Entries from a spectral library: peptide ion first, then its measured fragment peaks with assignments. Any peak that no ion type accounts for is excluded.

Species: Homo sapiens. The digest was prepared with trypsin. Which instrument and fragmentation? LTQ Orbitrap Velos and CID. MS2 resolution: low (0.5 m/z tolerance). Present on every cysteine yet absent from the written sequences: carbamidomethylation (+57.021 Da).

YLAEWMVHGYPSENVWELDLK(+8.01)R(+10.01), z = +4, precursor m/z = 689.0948
249.31 / 36.5 a(2)
621.21 / 19.7 y(15)+++
654.13 / 27.0 y(16)+++
752.64 / 54.2 y(12)++
760.01 / 100.0 y(18)+++
791.58 / 20.5 y(6)
803.08 / 73.5 y(19)+++
862.49 / 67.7 y(14)++
864.49 / 45.6 y(21)+++
977.53 / 30.6 y(7)
978.56 / 22.0 y(7) 13C
Conf.: 99%